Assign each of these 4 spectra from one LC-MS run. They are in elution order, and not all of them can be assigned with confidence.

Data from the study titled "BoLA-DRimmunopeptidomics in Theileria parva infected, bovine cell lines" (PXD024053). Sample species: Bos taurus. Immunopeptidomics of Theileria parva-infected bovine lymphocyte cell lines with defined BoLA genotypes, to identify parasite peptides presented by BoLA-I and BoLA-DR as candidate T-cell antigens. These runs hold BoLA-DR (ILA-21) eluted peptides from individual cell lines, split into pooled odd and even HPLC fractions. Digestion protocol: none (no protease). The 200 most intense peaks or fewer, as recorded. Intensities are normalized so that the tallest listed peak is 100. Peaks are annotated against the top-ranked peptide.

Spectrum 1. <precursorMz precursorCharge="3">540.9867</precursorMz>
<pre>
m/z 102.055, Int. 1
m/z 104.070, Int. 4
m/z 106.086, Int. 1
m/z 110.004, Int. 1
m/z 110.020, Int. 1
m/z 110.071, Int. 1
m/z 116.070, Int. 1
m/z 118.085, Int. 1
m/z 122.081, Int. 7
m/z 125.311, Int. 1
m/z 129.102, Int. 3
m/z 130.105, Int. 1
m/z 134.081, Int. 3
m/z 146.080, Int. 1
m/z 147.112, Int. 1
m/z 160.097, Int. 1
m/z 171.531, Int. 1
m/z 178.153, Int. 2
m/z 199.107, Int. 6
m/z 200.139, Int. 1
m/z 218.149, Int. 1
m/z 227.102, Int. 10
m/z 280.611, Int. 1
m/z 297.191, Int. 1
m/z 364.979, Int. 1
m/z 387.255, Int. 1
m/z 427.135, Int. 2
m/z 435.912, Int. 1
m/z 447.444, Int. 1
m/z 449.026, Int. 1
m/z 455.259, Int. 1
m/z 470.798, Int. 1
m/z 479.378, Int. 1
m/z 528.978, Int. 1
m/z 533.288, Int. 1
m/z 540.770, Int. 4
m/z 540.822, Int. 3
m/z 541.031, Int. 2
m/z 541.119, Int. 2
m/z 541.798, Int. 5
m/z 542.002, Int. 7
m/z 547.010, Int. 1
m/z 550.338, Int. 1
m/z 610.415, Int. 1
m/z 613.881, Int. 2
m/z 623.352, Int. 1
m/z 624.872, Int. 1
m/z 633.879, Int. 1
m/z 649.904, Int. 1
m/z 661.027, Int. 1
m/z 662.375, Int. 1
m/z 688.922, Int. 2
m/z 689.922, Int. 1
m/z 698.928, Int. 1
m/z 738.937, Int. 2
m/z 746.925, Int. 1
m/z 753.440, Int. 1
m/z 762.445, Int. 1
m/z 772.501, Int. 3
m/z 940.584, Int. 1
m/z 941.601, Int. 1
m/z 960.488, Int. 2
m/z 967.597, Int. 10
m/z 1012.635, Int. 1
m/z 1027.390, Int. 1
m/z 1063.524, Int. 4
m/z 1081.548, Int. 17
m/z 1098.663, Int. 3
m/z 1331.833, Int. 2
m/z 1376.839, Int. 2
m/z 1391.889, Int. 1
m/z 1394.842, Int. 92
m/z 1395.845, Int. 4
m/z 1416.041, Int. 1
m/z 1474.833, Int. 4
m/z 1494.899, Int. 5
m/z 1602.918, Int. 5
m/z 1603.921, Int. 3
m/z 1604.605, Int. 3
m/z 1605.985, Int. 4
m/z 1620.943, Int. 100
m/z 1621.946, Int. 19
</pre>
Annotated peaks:
ion	m/z
y1 +K	147.112
y7	772.501
y9 +PA	940.584
y9^2	470.798
y11 +SA	1098.663
y12^2 +K	613.881
y14 +PA	1394.842
y15^2 +E	762.445
b2 +PE	227.102
b15	1474.833
y1-18	129.102
y14-18	1376.839
y14-18^2	688.922
y15-18^2	753.440
a2	199.107
precursor	1620.943
internal AK	200.139
internal PAK	297.191
internal PAKSA	455.259
imm. E	102.055
y1-18 M+1	130.105
y14 M+1	1395.845
precursor M+1	1621.946
Putative peptide: PEPAKSAPAPKKGSKK, good

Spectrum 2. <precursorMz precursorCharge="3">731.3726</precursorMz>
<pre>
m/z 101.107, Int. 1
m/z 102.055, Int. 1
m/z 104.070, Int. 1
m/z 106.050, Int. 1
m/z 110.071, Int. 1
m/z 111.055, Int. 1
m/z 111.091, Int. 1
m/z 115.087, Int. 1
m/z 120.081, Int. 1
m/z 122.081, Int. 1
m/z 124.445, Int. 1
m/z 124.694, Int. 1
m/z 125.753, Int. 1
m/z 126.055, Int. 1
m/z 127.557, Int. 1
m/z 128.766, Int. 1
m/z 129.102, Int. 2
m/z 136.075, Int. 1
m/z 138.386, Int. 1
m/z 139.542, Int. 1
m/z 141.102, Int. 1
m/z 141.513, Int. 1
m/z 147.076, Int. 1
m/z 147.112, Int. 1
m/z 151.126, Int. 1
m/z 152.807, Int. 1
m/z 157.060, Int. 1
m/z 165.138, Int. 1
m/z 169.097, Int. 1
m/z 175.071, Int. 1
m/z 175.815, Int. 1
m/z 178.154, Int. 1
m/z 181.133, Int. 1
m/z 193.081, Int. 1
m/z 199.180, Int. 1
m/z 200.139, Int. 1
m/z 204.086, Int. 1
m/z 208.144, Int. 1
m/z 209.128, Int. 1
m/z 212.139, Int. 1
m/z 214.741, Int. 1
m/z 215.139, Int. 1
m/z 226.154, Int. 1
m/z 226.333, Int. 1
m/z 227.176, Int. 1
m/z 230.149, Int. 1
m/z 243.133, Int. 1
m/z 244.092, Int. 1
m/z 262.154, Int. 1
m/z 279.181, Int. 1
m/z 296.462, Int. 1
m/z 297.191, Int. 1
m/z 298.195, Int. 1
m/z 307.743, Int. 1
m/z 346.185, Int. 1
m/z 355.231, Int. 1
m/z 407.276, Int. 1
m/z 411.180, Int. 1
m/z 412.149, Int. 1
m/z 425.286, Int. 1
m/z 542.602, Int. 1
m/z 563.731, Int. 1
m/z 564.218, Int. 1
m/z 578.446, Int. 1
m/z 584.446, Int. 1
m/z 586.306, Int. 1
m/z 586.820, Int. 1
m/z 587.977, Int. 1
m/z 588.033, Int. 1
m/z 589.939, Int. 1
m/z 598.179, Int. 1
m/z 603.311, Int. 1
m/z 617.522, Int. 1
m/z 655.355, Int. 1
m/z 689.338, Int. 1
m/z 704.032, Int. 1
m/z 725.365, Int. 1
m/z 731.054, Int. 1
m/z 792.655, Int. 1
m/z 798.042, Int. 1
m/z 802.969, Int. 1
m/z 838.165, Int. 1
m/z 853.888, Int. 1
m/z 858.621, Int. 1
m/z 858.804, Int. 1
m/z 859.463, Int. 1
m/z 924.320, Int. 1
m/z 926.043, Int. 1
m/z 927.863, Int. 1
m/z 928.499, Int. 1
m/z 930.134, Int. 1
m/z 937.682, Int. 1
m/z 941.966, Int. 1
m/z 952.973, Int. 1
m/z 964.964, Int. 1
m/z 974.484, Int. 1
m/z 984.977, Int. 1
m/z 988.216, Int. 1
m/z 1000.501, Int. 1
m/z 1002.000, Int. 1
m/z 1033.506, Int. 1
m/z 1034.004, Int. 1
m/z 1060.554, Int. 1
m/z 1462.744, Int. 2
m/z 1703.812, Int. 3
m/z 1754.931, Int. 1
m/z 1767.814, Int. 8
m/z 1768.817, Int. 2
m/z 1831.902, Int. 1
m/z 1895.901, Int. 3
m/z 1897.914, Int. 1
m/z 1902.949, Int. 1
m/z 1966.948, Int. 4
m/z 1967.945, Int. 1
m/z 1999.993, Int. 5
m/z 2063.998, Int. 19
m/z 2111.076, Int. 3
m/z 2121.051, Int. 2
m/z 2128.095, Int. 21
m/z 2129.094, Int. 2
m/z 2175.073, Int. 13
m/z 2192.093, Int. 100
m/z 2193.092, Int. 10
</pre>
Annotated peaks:
ion	m/z
y15	1767.814
y16 +K	1895.901
y17 +A	1966.948
y18 +P	2063.998
b2 +KP	226.154
b3 +A	297.191
b4 +K	425.286
y15-64	1703.812
y17-64	1902.949
y18-64	1999.993
b2-18	208.144
b2-17	209.128
b3-18	279.181
b4-18	407.276
b17-18^2	964.964
a1	101.107
precursor-18^3	725.365
precursor	2192.093
b3 M+1	298.195
y15 M+1	1768.817
y17 M+1	1967.945
precursor M+1	2193.092
Putative peptide: KPAKPMSQMRMATPM[+15.9949]LMRA, speculative; alternatively KPAKPMSQMRM[+15.9949]ATPMLMRA, speculative; alternatively KPAKPMSQMRMATPMLM[+15.9949]RA, speculative; alternatively KPAKPMSQM[+15.9949]RMATPMLMRA, speculative
The site of the modification is ambiguous.

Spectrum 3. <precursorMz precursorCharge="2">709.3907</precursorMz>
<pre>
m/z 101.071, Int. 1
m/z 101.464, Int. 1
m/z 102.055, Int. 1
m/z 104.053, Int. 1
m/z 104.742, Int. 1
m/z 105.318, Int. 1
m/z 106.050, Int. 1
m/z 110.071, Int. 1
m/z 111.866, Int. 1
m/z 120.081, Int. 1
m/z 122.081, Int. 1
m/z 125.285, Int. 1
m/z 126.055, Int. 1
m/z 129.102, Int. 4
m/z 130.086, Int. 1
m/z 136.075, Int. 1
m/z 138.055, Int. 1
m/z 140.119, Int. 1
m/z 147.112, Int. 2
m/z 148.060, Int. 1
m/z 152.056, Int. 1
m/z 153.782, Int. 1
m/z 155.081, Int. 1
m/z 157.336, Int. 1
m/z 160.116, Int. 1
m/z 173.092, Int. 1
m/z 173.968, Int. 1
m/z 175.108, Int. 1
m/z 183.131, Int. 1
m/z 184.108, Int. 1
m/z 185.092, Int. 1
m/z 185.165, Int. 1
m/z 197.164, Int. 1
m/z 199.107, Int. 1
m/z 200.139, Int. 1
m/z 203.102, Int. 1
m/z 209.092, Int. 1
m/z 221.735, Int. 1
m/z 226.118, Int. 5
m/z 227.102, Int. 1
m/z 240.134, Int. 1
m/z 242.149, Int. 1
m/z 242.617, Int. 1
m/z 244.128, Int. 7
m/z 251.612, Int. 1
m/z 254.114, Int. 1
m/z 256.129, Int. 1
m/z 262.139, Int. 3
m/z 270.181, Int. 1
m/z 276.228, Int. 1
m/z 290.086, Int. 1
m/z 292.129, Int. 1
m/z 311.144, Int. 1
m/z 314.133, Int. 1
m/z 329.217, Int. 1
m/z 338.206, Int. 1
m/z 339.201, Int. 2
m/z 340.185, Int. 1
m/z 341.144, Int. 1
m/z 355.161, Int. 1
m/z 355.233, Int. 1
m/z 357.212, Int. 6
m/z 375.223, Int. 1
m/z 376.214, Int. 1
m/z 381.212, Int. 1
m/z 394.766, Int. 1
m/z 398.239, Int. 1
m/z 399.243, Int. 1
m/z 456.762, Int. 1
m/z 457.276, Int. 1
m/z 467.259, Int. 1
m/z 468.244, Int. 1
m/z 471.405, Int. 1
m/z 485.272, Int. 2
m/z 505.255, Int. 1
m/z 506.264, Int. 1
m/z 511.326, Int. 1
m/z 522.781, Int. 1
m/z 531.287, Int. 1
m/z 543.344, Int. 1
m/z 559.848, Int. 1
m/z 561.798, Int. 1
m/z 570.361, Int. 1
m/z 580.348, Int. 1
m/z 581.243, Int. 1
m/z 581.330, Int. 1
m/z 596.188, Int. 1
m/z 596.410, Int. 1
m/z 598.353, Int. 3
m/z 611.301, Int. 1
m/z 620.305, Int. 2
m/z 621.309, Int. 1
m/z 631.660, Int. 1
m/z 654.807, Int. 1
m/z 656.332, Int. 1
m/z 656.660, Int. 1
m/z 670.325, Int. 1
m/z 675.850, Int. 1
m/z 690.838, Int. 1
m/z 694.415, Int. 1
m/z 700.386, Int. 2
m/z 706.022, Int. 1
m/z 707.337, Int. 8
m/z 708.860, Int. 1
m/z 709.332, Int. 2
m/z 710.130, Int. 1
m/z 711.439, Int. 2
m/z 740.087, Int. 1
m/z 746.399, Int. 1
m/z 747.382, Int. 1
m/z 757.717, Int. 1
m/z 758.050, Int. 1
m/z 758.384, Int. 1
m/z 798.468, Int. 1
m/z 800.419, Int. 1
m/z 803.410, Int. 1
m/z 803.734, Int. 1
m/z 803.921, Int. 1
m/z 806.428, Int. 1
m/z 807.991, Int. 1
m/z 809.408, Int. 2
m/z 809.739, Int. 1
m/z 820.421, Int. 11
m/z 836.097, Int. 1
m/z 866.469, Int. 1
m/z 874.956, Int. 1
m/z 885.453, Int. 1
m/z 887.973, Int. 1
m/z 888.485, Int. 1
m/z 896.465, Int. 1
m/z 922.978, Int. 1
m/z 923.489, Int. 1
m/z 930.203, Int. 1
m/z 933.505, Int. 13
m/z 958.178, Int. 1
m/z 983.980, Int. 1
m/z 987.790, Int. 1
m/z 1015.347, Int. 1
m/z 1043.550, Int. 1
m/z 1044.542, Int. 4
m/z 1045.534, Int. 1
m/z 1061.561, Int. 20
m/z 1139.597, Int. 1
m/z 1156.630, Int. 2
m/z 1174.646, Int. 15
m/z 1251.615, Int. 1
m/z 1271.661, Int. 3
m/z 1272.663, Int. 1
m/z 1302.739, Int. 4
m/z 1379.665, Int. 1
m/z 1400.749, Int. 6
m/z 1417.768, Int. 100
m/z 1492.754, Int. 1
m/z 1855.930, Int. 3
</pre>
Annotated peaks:
ion	m/z
y1 +K	147.112
y2 +D	262.139
y3 +L	375.223
y5 +NM	620.305
y6 +S	707.337
y7 +I	820.421
y8 +L	933.505
y8^2	467.259
y9 +Q	1061.561
y9^2	531.287
y10 +I	1174.646
y11 +K	1302.739
b2 +DK	244.128
b3 +I	357.212
b4 +Q	485.272
b5 +L	598.353
b6 +I	711.439
b7 +S	798.468
b8^2 +N	456.762
b9 +M	1043.550
b10 +L	1156.630
b11 +D	1271.661
y1-18	129.102
y1-17	130.086
y9-17	1044.542
b2-18	226.118
b2-17	227.102
b3-18	339.201
b3-17	340.185
b4-17	468.244
b5-18	580.348
b5-17	581.330
b6-17	694.415
a3	329.217
a4	457.276
a5	570.361
precursor-18^2	700.386
precursor	1417.768
internal IQ	242.149
internal IQL	355.233
imm. Q	101.071
imm. M	104.053
y5 M+1	621.309
b11 M+1	1272.663
Putative peptide: DKIQLISNMLDK, firm

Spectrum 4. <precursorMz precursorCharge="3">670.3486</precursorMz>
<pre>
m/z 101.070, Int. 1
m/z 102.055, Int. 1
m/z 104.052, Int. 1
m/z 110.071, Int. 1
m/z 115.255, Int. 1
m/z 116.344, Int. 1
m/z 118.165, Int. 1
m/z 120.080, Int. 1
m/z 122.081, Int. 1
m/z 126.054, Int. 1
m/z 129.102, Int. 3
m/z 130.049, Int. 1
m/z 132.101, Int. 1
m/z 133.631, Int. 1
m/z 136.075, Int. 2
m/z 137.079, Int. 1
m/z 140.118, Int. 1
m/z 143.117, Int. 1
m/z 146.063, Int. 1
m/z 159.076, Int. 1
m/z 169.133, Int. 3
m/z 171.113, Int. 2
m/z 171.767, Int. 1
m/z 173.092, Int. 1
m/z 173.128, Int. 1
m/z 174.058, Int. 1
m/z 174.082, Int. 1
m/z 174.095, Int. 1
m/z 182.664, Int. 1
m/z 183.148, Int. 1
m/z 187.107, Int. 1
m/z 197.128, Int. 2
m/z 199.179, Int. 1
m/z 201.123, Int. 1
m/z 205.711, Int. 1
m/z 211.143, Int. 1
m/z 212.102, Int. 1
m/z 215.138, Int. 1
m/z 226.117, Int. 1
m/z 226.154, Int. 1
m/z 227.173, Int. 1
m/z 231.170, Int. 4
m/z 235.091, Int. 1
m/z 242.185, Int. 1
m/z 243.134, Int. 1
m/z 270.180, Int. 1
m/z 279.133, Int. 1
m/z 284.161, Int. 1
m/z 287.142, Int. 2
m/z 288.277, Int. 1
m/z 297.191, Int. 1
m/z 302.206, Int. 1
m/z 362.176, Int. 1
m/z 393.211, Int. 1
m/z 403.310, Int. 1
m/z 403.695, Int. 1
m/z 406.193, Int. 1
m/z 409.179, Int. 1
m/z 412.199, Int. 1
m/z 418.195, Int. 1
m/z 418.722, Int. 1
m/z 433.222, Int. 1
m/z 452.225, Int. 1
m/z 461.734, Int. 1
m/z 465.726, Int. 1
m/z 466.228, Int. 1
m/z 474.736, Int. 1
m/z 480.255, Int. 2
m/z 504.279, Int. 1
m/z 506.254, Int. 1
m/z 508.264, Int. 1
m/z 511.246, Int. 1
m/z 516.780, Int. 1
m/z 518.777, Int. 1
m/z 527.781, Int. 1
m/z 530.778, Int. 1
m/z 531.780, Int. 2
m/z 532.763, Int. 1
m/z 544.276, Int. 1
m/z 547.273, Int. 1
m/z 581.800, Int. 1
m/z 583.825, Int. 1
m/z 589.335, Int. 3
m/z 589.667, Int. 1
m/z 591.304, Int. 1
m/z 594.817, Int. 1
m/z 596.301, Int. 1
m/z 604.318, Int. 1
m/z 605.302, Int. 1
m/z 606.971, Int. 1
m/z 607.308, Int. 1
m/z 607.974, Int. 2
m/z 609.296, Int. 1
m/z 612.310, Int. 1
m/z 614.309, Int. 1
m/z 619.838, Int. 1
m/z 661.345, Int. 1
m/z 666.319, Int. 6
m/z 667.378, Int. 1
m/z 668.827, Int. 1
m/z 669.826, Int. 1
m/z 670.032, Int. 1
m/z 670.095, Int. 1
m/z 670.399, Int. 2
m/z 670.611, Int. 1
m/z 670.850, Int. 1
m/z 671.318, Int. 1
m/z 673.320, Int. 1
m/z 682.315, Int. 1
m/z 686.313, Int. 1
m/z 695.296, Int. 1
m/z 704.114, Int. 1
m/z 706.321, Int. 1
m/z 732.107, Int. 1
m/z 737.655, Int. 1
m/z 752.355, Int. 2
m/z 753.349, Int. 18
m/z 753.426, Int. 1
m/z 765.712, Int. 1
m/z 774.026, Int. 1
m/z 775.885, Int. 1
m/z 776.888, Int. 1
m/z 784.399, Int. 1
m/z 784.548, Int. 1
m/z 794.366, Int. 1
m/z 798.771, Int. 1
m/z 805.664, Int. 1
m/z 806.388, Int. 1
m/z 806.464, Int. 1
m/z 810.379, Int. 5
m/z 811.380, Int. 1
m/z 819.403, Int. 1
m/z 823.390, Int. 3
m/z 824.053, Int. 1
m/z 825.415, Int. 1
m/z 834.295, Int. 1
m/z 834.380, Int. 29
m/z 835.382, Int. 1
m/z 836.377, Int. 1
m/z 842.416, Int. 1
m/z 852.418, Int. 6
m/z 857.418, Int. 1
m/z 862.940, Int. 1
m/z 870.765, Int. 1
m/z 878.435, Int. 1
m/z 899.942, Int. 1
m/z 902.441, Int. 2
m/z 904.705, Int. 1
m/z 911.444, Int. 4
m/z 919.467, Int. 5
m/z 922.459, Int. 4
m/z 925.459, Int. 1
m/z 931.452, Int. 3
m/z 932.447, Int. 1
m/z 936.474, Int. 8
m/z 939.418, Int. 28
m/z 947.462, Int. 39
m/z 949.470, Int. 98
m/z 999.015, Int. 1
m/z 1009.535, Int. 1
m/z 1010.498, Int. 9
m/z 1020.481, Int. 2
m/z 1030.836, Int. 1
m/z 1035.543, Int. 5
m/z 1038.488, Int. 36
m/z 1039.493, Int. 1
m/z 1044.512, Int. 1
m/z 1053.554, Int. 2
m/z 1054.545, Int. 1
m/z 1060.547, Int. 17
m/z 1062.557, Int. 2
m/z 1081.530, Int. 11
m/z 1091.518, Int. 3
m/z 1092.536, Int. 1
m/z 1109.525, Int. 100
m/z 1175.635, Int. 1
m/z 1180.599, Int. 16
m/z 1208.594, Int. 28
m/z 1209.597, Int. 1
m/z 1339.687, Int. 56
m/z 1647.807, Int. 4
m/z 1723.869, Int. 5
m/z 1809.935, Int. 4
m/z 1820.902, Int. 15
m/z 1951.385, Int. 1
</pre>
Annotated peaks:
ion	m/z
y4	480.255
y5 +E	609.296
y6 +G	666.319
y7 +S	753.349
y8 +V	852.418
y9 +P	949.470
y10 +L	1062.557
y10^2	531.780
y11 +I	1175.635
b6	706.321
b7 +Q	834.380
b8 +I	947.462
b9 +L	1060.547
b9^2	530.778
y9-18	931.452
b7-17^2	409.179
b8-17^2	465.726
b11-18^2	619.838
a7	806.388
a8	919.467
internal PVS	284.161
internal PKA	297.191
internal PKADMQ	671.318
imm. Q	101.070
imm. E	102.055
imm. M	104.052
imm. F	120.080
imm. Y	136.075
imm. Y M+1	137.079
b7 M+1	835.382
y9-18 M+1	932.447
Putative peptide: YPKADMQILPVSGEFSRA, good